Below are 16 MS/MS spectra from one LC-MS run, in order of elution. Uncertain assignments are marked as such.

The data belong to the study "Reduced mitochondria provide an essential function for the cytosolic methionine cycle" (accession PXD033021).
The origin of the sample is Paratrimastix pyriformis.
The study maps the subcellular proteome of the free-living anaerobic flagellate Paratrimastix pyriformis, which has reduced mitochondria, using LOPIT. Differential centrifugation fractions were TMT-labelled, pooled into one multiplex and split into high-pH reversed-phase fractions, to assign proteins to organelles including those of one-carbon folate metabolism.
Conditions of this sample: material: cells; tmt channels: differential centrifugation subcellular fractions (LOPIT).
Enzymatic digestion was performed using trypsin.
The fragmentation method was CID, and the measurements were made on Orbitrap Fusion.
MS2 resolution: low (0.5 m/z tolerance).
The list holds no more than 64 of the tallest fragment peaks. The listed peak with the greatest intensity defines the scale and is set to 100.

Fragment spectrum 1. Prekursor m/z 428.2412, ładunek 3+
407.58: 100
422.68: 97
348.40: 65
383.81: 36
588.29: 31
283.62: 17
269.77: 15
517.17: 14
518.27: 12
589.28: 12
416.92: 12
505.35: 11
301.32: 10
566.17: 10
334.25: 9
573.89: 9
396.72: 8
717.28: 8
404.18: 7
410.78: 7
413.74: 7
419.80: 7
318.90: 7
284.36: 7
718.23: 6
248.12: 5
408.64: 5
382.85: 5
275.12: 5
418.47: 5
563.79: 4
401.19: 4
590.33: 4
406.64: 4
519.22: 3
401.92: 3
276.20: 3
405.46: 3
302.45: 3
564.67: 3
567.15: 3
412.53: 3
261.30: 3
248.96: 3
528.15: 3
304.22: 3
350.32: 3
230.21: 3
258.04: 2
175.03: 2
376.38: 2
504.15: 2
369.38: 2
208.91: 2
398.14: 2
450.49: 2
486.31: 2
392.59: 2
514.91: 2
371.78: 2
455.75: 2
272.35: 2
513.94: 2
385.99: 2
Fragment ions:
mz,ion
348.40,b4(2+)
383.81,b5(2+)
588.29,y5
283.62,b3(2+)
517.17,y4
589.28,y5 isotope
566.17,b3
717.28,y6
404.18,y3
401.19,a2
567.15,b3 isotope
258.04,y2-H2O
175.03,y1
First choice: [+229.1629]-AQHEALQTR [good, 90%]

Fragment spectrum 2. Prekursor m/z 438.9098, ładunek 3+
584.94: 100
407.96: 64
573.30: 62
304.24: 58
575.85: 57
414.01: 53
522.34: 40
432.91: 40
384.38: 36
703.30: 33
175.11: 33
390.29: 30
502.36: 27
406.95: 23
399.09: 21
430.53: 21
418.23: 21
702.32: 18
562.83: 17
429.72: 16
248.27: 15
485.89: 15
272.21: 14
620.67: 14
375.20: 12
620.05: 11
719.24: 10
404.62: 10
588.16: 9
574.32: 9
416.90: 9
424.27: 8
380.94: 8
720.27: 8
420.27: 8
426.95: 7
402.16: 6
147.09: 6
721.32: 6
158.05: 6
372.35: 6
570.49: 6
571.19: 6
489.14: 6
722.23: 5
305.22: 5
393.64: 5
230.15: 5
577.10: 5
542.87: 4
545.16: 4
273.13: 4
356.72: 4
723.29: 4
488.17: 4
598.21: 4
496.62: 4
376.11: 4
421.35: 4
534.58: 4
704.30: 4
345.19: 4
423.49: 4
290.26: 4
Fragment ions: no ion series assigned
First choice: none found

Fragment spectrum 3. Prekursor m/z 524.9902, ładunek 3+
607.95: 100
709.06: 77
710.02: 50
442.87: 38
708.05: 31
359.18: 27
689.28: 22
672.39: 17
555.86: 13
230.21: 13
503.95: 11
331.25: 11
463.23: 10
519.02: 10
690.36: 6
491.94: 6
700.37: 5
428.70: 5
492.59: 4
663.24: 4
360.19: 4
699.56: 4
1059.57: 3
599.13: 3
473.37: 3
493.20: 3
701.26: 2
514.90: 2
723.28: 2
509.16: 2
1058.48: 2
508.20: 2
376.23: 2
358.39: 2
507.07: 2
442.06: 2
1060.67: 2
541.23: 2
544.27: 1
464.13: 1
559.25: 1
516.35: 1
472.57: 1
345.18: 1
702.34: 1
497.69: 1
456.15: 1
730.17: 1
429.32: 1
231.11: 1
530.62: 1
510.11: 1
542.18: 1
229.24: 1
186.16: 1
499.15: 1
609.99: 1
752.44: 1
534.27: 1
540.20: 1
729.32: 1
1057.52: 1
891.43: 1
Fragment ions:
mz,ion
607.95,y7(2+)
442.87,b4(2+)
359.18,b1
689.28,y4
672.39,y4-NH3
555.86,b6(2+)
331.25,a1
463.23,y2
519.02,prec-H2O(3+)
690.36,y4 isotope
360.19,b1 isotope
514.90,y5-H2O(2+)
509.16,b3-H2O
464.13,y2 isotope
First choice: [+229.1629]-EPAK[+229.1629]PESK[+229.1629] [fair, 65%]

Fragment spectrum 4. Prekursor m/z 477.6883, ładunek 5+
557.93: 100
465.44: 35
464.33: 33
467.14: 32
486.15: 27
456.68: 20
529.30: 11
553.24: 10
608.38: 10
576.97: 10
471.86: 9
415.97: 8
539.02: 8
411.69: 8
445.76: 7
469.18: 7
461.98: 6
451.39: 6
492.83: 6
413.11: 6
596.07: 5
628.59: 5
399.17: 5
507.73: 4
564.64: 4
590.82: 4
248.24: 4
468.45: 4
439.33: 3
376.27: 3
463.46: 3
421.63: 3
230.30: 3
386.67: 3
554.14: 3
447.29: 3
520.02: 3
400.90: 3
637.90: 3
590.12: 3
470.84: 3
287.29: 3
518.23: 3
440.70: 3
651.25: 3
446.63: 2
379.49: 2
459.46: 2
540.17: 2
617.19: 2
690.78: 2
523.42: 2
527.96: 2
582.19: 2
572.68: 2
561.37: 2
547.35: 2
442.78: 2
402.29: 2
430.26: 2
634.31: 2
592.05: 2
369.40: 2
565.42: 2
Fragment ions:
mz,ion
557.93,y10(3+)
465.44,b6(2+)
464.33,y4(2+)
486.15,y8(3+)
529.30,y9(3+)
576.97,y6(2+)
376.27,y1
First choice: [+229.1629]-RVNNSEFRPQPPK[+229.1629]K[+229.1629] [good, 90%]

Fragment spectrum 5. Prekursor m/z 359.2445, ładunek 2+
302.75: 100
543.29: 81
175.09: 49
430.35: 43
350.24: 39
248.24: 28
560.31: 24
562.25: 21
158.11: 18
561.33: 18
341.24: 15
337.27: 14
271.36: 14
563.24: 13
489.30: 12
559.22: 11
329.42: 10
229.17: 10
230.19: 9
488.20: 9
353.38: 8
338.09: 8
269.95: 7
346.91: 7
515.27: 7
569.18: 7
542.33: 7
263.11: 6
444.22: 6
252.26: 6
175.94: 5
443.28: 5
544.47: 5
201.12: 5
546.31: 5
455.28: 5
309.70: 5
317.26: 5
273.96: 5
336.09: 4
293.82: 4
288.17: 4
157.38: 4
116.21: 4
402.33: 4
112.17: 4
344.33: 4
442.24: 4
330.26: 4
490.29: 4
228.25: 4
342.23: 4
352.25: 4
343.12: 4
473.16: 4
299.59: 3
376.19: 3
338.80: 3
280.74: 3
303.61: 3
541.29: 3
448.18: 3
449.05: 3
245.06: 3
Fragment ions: no ion series assigned
First choice: no peptide assigned

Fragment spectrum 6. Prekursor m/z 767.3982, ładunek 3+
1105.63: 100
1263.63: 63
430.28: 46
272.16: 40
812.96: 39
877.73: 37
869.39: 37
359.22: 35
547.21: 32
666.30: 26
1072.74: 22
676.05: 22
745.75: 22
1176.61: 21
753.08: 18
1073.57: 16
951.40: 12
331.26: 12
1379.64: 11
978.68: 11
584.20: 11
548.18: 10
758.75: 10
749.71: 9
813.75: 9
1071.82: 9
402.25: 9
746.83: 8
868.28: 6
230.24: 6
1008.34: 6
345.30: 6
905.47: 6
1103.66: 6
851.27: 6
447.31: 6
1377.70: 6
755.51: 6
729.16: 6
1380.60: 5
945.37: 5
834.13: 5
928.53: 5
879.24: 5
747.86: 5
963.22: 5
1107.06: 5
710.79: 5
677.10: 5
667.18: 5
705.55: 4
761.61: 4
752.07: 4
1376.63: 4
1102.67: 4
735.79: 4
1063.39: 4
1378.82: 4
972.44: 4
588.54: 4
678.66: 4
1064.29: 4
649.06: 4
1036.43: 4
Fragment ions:
mz,ion
430.28,y2-NH3
812.96,y13(2+)
877.73,y14(2+)
359.22,y1-NH3
547.21,b3
676.05,b4
978.68,y16(2+)
548.18,b3 isotope
345.30,b1
447.31,y2
729.16,y11(2+)
945.37,b7
963.22,b16(2+)
677.10,b4 isotope
705.55,y4
761.61,prec-H2O(3+)
1102.67,y8
678.66,y10(2+)
First choice: [+229.1629]-DSDEPATPRPQATEEAK[+229.1629] [good, 90%]

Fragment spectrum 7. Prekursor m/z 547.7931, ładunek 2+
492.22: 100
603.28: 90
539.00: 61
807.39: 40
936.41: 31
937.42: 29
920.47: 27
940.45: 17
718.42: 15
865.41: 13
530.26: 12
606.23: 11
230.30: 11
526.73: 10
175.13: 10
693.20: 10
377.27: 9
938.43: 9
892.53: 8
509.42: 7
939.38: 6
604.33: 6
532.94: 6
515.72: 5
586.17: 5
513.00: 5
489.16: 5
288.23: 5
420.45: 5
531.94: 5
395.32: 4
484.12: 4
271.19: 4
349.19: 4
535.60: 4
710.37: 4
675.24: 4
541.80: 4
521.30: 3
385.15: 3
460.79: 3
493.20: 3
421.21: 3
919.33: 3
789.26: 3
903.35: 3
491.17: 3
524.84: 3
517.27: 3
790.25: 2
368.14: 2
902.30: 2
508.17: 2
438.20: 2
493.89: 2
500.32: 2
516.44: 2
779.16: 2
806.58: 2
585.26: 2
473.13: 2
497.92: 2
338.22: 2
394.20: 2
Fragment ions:
mz,ion
492.22,b2
603.28,y5
539.00,prec-H2O(2+)
807.39,b5
920.47,b6
718.42,y6
606.23,b3
175.13,y1
693.20,b4
377.27,b1
604.33,y5 isotope
288.23,y2
271.19,y2-NH3
349.19,a1
675.24,b4-H2O
493.20,b2 isotope
903.35,b6-NH3
585.26,y5-H2O
First choice: [+229.1629]-FDNSNLR [good, 95%]

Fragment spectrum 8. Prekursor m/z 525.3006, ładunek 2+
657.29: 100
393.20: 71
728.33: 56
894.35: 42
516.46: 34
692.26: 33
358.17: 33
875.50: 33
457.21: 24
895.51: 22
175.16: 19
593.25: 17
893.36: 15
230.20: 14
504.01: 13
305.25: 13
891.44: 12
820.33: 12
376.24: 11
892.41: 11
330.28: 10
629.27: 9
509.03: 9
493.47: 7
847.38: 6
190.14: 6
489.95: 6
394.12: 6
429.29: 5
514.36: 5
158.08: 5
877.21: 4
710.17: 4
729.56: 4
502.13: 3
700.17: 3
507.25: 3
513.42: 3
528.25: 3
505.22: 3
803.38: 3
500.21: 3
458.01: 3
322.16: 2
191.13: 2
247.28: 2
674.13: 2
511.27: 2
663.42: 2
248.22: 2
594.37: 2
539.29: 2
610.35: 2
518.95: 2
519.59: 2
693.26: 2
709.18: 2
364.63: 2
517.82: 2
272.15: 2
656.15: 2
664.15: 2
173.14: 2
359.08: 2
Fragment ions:
mz,ion
657.29,b4
393.20,y3
728.33,b5
516.46,prec-H2O(2+)
692.26,y6
358.17,b1
875.50,b6
457.21,b2
175.16,y1
593.25,y5
376.24,y3-NH3
330.28,a1
394.12,y3 isotope
429.29,a2
158.08,y1-NH3
528.25,b3
500.21,a3
322.16,y2
511.27,b3-NH3
594.37,y5 isotope
693.26,y6 isotope
359.08,b1 isotope
First choice: [+229.1629]-QVAEAFR [good, 85%]

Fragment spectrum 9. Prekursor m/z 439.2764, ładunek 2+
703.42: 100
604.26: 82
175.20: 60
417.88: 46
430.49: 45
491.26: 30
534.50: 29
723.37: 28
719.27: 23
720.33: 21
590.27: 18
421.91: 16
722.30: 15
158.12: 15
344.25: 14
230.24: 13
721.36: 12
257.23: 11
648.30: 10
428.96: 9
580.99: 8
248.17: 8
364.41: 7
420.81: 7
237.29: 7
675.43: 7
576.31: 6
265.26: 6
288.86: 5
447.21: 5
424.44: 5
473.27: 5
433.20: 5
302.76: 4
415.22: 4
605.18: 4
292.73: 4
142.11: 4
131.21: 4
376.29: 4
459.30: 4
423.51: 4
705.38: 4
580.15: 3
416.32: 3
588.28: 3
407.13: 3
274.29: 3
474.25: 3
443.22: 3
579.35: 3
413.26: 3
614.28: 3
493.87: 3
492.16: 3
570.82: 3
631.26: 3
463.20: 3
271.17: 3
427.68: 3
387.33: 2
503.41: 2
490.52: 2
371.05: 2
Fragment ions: no ion series assigned
First choice: no peptide assigned

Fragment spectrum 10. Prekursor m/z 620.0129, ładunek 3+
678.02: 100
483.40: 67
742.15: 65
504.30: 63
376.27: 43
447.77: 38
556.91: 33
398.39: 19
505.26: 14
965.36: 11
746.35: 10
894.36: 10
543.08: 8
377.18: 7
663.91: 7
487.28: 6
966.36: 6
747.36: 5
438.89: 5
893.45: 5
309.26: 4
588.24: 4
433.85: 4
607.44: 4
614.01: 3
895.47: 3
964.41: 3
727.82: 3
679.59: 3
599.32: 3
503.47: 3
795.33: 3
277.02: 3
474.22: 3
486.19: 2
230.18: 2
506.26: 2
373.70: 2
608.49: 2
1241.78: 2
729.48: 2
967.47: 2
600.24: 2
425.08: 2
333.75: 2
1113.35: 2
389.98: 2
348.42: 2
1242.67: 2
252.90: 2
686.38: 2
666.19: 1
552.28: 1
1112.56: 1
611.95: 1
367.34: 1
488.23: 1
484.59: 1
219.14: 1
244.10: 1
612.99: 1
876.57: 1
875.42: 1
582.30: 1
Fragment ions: no ion series assigned
First choice: no reliable match

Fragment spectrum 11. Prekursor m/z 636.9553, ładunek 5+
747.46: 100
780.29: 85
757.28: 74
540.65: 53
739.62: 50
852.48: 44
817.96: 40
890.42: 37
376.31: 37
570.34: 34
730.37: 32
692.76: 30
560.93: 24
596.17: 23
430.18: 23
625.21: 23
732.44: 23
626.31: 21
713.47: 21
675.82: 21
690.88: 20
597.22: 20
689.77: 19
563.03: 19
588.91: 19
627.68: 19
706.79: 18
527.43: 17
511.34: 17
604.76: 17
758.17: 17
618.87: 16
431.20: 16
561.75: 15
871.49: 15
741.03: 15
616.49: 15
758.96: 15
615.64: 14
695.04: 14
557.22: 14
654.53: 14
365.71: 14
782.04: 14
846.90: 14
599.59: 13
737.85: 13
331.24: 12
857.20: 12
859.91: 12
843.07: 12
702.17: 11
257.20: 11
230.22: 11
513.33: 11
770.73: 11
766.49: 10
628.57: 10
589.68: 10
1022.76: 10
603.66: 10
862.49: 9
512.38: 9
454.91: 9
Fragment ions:
mz,ion
780.29,b16(3+)
852.48,y17(3+)
817.96,b17(3+)
890.42,b19(3+)
376.31,y1
570.34,y3
730.37,y4
527.43,b3
331.24,b1
513.33,y2
1022.76,b8
First choice: [+229.1629]-TPVVPLADK[+229.1629]DRDYFYVIC[+57.0215]GHK[+229.1629] [firm, 98%]

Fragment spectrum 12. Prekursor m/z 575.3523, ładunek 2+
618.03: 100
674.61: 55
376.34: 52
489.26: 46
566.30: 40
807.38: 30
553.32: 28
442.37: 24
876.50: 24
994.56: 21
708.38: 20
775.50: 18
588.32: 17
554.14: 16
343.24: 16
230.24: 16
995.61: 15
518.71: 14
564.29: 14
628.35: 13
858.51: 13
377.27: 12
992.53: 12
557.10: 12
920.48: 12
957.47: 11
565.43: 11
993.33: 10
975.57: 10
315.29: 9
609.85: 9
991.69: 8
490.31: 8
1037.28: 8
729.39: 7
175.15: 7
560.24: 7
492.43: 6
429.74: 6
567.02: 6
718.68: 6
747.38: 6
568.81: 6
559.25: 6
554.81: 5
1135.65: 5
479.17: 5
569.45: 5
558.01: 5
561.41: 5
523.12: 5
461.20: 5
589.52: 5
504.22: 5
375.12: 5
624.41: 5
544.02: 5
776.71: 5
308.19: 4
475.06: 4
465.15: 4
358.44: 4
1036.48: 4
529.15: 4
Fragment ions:
mz,ion
566.30,prec-H2O(2+)
807.38,y6
442.37,b2
876.50,b5
708.38,y5
775.50,b4
343.24,b1
628.35,b3
858.51,b5-H2O
957.47,b6-H2O
975.57,b6
315.29,a1
175.15,y1
504.22,y4-H2O
375.12,y3
First choice: [+229.1629]-LVWFTVR [good, 90%]

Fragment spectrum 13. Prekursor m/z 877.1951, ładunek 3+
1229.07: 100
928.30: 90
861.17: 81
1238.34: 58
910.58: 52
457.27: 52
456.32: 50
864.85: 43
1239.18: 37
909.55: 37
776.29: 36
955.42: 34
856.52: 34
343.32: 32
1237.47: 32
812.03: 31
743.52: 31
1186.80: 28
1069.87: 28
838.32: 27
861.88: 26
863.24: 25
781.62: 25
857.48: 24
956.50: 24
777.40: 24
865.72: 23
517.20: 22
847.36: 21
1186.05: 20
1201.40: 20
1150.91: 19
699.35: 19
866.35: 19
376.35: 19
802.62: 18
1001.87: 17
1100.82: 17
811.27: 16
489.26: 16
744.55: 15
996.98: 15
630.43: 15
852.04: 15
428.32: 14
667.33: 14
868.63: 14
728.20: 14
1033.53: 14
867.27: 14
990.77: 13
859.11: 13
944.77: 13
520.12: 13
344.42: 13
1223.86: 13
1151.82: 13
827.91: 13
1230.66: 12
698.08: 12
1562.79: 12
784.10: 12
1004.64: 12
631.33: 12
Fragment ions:
mz,ion
776.29,y6
955.42,b7
856.52,b6
743.52,b5
838.32,y12(2+) or b6-H2O
781.62,y11(2+)
857.48,b6 isotope
956.50,b7 isotope
777.40,y6 isotope
517.20,b3
489.26,a3
744.55,b5 isotope
630.43,b4
First choice: [+229.1629]-TGELLLVITAQQK[+229.1629]PILYDR [fair, 70%]

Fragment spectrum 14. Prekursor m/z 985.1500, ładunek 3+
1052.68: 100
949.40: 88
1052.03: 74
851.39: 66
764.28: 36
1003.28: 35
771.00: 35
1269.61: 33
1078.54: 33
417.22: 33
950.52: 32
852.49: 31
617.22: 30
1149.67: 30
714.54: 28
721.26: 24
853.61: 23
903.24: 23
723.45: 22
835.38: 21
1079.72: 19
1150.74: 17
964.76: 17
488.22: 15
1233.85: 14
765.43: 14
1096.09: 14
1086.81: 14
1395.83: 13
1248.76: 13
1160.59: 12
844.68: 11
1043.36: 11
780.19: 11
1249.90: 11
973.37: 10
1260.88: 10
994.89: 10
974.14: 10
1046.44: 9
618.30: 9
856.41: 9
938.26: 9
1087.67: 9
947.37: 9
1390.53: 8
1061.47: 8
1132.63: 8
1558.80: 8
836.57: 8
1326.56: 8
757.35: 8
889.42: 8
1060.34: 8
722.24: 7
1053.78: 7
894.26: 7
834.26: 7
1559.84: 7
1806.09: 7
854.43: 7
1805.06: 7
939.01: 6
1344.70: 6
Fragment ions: no ion series assigned
First choice: no confident match

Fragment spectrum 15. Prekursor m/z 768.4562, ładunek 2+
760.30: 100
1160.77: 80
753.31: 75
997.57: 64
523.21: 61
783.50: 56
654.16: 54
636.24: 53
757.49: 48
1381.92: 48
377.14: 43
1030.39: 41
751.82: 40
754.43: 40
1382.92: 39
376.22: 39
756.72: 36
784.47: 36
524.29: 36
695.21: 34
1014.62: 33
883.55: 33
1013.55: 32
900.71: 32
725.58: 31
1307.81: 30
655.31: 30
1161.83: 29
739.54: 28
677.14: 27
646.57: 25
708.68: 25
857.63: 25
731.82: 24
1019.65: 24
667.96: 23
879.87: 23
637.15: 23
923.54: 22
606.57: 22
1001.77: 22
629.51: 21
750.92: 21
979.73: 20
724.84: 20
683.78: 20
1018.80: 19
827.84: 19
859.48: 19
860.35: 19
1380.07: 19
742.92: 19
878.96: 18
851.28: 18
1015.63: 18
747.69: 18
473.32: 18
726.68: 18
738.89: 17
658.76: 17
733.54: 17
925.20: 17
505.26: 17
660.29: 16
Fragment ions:
mz,ion
753.31,b4
523.21,y2
783.50,y4
654.16,b3
636.24,y3 or b3-H2O
377.14,b1
754.43,b4 isotope
376.22,y1
784.47,y4 isotope
1013.55,b6
655.31,b3 isotope
505.26,y2-H2O
First choice: [+229.1629]-FYNVFLFK[+229.1629] [good, 85%]

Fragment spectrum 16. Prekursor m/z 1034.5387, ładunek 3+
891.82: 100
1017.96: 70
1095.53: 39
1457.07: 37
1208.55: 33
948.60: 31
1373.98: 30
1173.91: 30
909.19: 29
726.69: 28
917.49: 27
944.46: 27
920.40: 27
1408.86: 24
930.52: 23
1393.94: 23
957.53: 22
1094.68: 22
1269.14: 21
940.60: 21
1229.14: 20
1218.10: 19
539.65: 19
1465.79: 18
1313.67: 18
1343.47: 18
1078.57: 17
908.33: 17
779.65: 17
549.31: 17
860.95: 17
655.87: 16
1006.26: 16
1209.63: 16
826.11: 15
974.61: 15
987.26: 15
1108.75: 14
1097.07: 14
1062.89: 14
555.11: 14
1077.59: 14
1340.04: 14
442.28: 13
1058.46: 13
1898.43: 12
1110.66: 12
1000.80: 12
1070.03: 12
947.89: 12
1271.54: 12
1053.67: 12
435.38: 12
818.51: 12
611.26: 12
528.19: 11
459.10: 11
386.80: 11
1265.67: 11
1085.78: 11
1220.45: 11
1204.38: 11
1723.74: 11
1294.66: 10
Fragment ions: no ion series assigned
First choice: unassigned